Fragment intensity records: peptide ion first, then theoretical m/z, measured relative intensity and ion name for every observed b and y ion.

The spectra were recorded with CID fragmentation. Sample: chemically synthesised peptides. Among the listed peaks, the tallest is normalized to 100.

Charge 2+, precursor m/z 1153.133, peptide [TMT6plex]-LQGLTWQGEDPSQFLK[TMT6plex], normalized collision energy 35
343.254 1 b1
376.276 6 y1
471.313 5 b2
489.360 5 y2
528.334 5 b3
636.428 6 y3
641.418 9 b4
742.466 10 b5
764.487 3 y4
851.519 2 y5
928.545 6 b6
948.572 100 y6
1056.604 16 b7
1063.599 8 y7
1113.625 3 b8
1192.641 2 y8
1242.668 10 b9
1249.663 15 y9
1357.695 76 b10
1377.721 3 y10
1541.780 1 b12
1563.800 6 y11
1664.848 6 y12
1669.838 2 b13
1816.907 2 b14
1834.954 3 y14
1929.991 4 b15

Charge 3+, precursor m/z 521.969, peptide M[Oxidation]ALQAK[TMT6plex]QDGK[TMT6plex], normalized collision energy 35
219.080 21 b2
274.666 8 y3 2+
332.164 46 b3
338.695 4 y4 2+
376.276 15 y1
433.297 69 y2
444.762 92 b6 2+
460.222 21 b4
508.792 71 b7 2+
517.324 33 y5 2+
531.260 15 b5
548.324 60 y3
552.843 71 y6 2+
566.305 48 b8 2+
594.816 8 b9 2+
616.872 100 y7 2+
673.414 52 y8 2+
676.383 67 y4
708.932 8 y9 2+
888.517 6 b6

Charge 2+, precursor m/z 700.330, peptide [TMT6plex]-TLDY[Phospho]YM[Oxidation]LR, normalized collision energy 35
288.203 9 y2
331.218 14 b1
444.302 10 b2
559.329 100 b3
598.302 5 y4
802.359 10 b4
841.331 59 y5
956.358 12 y6
965.422 16 b5
1069.442 12 y7
1112.457 9 b6
1225.541 12 b7

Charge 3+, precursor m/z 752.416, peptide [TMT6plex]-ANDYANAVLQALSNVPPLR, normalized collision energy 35
385.256 5 y3
482.309 100 y4
483.790 2 y9 2+
547.819 5 y10 2+
581.377 7 y5
604.362 5 y11 2+
653.896 2 y12 2+
689.414 2 y13 2+
693.341 7 b4
695.420 11 y6
764.378 2 b5
782.452 5 y7
863.486 2 y16 2+
878.421 5 b6
895.536 2 y8
949.458 5 b7
966.573 2 y9
1048.526 7 b8
1773.933 9 b15

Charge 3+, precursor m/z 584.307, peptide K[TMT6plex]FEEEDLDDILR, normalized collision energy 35
175.119 12 y1
253.170 3 b2 2+
258.661 1 y4 2+
288.203 24 y2
317.692 4 b3 2+
372.716 8 y6 2+
382.213 12 b4 2+
401.287 12 y3
430.230 3 y7 2+
446.734 22 b5 2+
494.751 21 y8 2+
504.248 55 b6 2+
505.334 30 b2
516.314 28 y4
559.272 17 y9 2+
560.790 71 b7 2+
618.303 34 b8 2+
623.794 4 y10 2+
631.341 83 y5
634.376 16 b3
675.817 12 b9 2+
697.328 11 y11 2+
732.359 67 b10 2+
744.425 26 y6
763.419 12 b4
788.901 100 b11 2+
859.452 24 y7
892.461 5 b5
988.495 9 y8
1007.488 4 b6
1117.537 3 y9

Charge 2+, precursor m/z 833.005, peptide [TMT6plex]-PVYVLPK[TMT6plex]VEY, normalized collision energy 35
426.291 30 b2
589.355 45 b3
628.413 20 b7 2+
677.947 43 b8 2+
688.423 60 b4
742.468 100 b9 2+
767.450 5 y4
801.507 67 b5
864.503 96 y5
977.587 46 y6
1076.655 27 y7
1239.719 28 y8
1255.818 2 b7
1338.787 5 y9

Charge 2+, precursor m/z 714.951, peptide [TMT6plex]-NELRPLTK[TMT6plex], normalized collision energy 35
344.213 16 b1
376.276 17 y1
422.284 2 y5 2+
473.256 40 b2
476.793 2 b6 2+
477.323 13 y2
478.826 43 y6 2+
527.316 3 b7 2+
543.348 6 y7 2+
586.340 16 b3
590.407 4 y3
687.460 100 y4
742.441 33 b4
843.561 7 y5
952.578 4 b6
956.645 33 y6
1053.625 8 b7
1085.688 6 y7

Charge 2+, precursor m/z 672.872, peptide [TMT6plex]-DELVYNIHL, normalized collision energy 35
269.161 26 y2
345.197 4 b1
382.245 3 y3
474.240 4 b2
496.288 3 y4
500.777 2 y8 2+
587.324 7 b3
607.324 67 b8 2+
659.351 5 y5
686.392 29 b4
758.420 2 y6
849.456 13 b5
871.504 2 y7
963.498 46 b6
1000.546 2 y8
1076.583 100 b7

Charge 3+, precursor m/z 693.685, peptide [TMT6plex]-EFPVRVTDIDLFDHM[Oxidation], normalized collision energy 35
303.112 4 y2
359.213 1 b1
429.755 3 b5 2+
506.281 3 b2
529.813 1 b7 2+
565.208 1 y4
587.327 23 b8 2+
603.334 1 b3
611.276 3 y10 2+
643.869 3 b9 2+
678.292 9 y5
701.382 33 b10 2+
702.402 6 b4
757.924 16 b11 2+
831.459 17 b12 2+
860.922 1 y14 2+
888.972 100 b13 2+
906.403 6 y7
957.572 10 b6